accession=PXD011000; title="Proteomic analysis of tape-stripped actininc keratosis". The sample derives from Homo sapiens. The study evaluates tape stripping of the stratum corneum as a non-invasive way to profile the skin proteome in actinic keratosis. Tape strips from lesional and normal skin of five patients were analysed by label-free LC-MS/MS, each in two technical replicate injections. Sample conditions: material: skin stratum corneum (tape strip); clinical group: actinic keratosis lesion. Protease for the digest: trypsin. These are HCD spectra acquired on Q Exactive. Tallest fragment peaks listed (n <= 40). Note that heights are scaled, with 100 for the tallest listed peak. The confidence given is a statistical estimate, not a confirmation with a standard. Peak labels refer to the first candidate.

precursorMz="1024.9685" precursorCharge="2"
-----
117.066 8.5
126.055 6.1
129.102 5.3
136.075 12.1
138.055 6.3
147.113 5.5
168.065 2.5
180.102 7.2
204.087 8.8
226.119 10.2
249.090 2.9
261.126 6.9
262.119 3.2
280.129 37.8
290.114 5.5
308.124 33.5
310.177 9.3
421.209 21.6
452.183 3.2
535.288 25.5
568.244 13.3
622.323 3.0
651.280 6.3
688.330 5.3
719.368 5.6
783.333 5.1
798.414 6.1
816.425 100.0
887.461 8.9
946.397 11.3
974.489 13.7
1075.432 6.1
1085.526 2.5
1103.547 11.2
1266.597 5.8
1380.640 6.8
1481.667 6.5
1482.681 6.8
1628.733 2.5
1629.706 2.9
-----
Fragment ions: y1 +K at 147.113, y2 +Y at 310.177, y4 +PQ at 535.288, y5 +S at 622.323, y6 +P at 719.368, y7 +P at 816.425, y8 +A at 887.461, y9 +S at 974.489, y10 +E at 1103.547, y11 +Y at 1266.597, y12 +N at 1380.640, y14 +M[+15.9949]T at 1628.733, b2 +[+57.0215]-SY at 308.124, b3 +L at 421.209, b4 +M[+15.9949] at 568.244, b6 +TN at 783.333, b7 +Y at 946.397, b8 +E at 1075.432, y1-H2O at 129.102, y7-H2O at 798.414, y10-H2O at 1085.526, b2-H2O at 290.114, b5-H2O at 651.280, a1 at 117.066, a2 at 280.129, PQ internal at 226.119, M[+15.9949]T internal at 249.090, LM[+15.9949] internal at 261.126, Imm-Y at 136.075
Putative IDs:
  [+57.0215]-SYLM[+15.9949]TNYESAPPSPQYK [70%]